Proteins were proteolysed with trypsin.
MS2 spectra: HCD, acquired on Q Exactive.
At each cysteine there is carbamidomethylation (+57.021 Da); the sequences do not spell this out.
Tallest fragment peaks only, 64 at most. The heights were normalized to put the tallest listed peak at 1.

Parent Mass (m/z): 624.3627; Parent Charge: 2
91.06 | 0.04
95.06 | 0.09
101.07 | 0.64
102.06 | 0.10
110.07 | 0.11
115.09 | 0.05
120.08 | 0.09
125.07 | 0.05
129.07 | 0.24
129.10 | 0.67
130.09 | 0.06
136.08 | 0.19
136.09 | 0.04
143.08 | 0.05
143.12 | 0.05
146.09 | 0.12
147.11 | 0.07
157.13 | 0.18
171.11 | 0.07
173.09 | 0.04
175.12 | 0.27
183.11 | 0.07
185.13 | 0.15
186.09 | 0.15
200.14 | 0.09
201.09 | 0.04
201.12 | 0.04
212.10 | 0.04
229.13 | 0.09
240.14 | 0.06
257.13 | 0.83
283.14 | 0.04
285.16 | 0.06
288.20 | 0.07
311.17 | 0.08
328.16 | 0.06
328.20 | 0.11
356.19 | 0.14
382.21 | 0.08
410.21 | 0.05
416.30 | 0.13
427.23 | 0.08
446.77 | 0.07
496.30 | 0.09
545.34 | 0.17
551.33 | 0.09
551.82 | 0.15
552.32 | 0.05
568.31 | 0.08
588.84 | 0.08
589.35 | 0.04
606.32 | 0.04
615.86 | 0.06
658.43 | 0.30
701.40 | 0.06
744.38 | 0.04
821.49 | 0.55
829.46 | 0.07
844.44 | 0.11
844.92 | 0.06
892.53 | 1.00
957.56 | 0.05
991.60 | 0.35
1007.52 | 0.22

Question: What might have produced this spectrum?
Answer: AGQVAYLEKLR [99%]

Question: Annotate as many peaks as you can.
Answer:
101.07 a2+
102.06 Imm-E
129.07 b2+
136.08 Imm-Y
143.12 int VA-CO
171.11 int VA
175.12 y1+
186.09 int GQ
229.13 a3+
257.13 b3+
285.16 int GQV
288.20 y2+
328.20 a4+
356.19 b4+
410.21 b5-NH3+
416.30 y3+
427.23 b5+
446.77 y7++
496.30 y8++
545.34 y4+
551.33 y9-H2O++
551.82 y9-NH3++
588.84 y10++
658.43 y5+
821.49 y6+
892.53 y7+
991.60 y8+

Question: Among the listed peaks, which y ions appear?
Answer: y1, y2, y3, y4, y5, y6, y7, y8 and y10.

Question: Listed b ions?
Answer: b2, b3, b4 and b5.